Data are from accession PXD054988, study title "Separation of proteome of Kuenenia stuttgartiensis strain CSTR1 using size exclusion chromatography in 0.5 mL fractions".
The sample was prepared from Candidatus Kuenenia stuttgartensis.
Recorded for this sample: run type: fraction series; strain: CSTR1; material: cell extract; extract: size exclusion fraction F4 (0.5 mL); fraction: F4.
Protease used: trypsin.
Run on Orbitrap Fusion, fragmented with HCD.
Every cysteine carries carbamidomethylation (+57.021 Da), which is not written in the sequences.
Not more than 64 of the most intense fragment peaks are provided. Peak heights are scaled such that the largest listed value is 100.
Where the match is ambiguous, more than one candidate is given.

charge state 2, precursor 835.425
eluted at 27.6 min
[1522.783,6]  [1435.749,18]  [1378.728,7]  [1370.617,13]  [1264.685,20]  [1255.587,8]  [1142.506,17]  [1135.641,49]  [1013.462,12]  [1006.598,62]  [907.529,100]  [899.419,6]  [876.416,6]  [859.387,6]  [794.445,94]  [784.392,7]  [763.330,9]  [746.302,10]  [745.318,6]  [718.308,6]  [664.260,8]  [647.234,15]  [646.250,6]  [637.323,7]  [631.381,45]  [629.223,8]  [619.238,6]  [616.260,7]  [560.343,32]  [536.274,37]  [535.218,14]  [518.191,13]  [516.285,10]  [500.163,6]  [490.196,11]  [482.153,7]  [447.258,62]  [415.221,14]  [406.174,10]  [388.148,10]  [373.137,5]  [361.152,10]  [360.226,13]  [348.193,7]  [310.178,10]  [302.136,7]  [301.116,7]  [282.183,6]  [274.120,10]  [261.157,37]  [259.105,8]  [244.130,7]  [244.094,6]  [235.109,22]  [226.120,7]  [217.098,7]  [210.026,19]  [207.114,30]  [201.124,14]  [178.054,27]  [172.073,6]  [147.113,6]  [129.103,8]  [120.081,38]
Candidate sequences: {"FSGNEEVIYALSVNK": "99%"}
Calculated mass: 1668.8359 Da; Share of listed intensity explained: 74%; Bonds covered: 14 of 14; Protein: DNA-directed RNA polymerase subunit beta' (rpoC, Q1Q127); Organism: Kuenenia stuttgartiensis; Stretches of unproven order: none
Annotation: {"y1": 147.113, "y2": 261.157, "y3": 360.226, "y4": 447.258, "y5": 560.343, "y6": 631.381, "y7": 794.445, "y8": 907.529, "y9": 1006.598, "y10": 1135.641, "y11": 1264.685, "y12": 1378.728, "y13": 1435.749, "y14": 1522.783, "b2": 235.109, "b4": 406.174, "b5": 535.218, "b6": 664.260, "b7": 763.330, "b8": 876.416, "y1-H2O": 129.103, "y2-NH3": 244.130, "b2-H2O": 217.098, "b3-H2O": 274.120, "b5-NH3": 518.191, "b6-H2O": 646.250, "b6-NH3": 647.234, "b7-H2O": 745.318, "b7-NH3": 746.302, "b8-NH3": 859.387, "a2": 207.114, "internal GN": 172.073, "internal NE": 244.094, "internal SGN": 259.105, "internal GNE": 301.116, "internal IYA": 348.193, "internal NEE": 373.137, "internal SGNE": 388.148, "imm(F)": 120.081}
Likely also present: LSVDIENDFTPEYK (2+), giving b2 201.124, y2 310.178, b4 415.221, y4 536.274, y5 637.323, y6 784.392, y7 899.419, y8 1013.462, y9 1142.506, y10 1255.587, y11 1370.617